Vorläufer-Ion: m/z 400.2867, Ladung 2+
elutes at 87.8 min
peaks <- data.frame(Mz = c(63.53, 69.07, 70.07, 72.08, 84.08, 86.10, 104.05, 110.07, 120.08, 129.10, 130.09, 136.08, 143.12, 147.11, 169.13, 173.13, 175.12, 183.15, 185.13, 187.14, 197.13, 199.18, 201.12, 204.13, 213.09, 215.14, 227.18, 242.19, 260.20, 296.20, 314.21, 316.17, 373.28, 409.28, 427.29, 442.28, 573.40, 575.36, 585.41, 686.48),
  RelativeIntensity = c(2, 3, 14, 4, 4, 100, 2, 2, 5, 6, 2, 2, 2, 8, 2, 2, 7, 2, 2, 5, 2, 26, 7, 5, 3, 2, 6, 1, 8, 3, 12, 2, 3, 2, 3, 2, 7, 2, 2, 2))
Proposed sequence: ILSILLK
Match confidence: fair
Alternatives: ILSLLIK, speculative
Mass alone cannot separate the I and L versions.
Measured neutral mass: 798.559 Da
Fragment ions under the best match: 147.11: y1+ | 260.20: y2+ | 373.28: y3+ | 573.40: y5+ | 686.48: y6+ | 227.18: b2+ | 314.21: b3+ | 427.29: b4+ | 129.10: y1-H2O+ | 130.09: y1-NH3+ | 242.19: y2-H2O+ | 296.20: b3-H2O+ | 409.28: b4-H2O+ | 199.18: a2+ | 173.13: int LS-CO | 201.12: int LS | 84.08: imm K-NH3 | 86.10: imm L/I

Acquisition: The sample was sourced from Mus musculus. Sample details: genotype: wild type. The protease used was trypsin. The data were collected using HCD fragmentation.